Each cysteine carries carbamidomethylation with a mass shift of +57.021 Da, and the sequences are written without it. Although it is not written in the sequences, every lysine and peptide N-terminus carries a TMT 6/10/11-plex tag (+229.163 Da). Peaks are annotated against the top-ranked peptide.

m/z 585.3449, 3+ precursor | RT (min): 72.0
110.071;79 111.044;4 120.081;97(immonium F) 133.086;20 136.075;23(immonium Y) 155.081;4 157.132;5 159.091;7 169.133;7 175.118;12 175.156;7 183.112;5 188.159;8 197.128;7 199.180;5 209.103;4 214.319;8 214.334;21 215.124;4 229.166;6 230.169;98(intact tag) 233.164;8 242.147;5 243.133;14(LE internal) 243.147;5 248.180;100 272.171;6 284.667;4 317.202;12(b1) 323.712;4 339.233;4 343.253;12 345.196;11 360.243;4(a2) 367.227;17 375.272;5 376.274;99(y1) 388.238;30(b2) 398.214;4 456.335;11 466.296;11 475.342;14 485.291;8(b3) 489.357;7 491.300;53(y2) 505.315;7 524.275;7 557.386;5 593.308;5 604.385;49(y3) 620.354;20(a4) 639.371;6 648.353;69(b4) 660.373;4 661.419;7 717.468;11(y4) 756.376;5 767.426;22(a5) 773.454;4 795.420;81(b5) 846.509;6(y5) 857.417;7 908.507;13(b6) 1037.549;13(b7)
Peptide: SAPYFLEILDK (confident)
Elemental formula: C78[13C]8H134N14[15N]2O22
Calculated monoisotopic mass: 1753.0068 Da
Error: +3.5 ppm

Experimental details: Peptides were generated by digestion with trypsin.